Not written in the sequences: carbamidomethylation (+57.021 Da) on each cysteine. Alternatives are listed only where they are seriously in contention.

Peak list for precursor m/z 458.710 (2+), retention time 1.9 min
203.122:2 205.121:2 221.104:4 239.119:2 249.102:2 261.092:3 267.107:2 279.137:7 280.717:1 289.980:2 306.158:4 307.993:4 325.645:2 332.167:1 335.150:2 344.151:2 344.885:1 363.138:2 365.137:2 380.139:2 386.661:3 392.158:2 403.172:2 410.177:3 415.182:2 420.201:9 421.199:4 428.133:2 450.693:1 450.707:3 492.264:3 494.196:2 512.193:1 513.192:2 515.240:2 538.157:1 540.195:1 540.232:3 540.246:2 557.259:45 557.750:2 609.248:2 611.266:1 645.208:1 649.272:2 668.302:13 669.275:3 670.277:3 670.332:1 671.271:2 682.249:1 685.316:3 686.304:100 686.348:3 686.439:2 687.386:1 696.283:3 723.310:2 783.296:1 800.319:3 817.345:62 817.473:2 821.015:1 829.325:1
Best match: VMEHNMR
Confidence in the match: 0.98
Mods: none
Molecular formula: C36H61N13O11S2
Calculated mass: 915.4055 Da
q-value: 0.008
Neutral mass: 915.405 Da
Order taken from the database: M6-R7
Fragment ions: 306.158 y2; 420.201 y3; 557.259 y4; 279.137 y4(2+); 686.304 y5; 817.345 y6; 611.266 b5; 403.172 y3-17; 540.232 y4-17; 668.302 y5-18; 669.275 y5-17; 800.319 y6-17; 363.138 b6-17(2+); 203.122 a2; 332.167 a3; 261.092 internal ME; 267.107 internal EH; 512.193 internal MEHN

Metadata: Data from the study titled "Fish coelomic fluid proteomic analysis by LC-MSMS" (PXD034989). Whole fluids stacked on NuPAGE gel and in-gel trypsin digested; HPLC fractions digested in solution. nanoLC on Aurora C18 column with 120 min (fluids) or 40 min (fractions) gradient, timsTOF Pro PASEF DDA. Conditions of this sample: organism: Oncorhynchus mykiss. The sample was digested using trypsin. Tandem mass spectra were obtained on timsTOF Pro.